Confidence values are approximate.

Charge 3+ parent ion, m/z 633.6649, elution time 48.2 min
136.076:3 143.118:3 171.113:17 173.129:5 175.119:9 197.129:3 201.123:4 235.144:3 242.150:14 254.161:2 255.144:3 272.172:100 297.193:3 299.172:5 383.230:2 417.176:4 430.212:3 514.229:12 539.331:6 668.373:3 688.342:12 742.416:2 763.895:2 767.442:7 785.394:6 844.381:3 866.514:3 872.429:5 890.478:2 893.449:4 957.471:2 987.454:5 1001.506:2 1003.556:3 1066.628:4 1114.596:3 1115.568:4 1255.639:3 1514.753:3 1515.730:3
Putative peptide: LGAMGLQLKDSPPGFDPR
Confidence: 99%
Modifications: none | Precursor error: +0.4 ppm | Explained intensity: 74% | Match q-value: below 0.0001 | Stretches of unproven order: L6-K9, P13-D16
Peak annotations: y_1 +R 175.119 | y_2 +P 272.172 | y_6 688.342 | y_7 +P 785.394 | y_8 +S 872.429 | y_9 +D 987.454 | y_14^2+ 763.895 | y_17^2+ +GAM 893.449 | b_2 +LG 171.113 | b_3 +A 242.150 | b_5 +MG 430.212 | b_11 1114.596 | y_2-H2O 254.161 | y_2-NH3 255.144 | a_2 143.118 | int GLQ 299.172 | int PGFD 417.176 | int PPGFD 514.229

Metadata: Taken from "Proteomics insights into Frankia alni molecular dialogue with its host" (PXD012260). Biological source: Frankia alni ACN14a. Sample details: strain: ACN14a. Proteins were proteolysed with trypsin. Acquired on Q Exactive.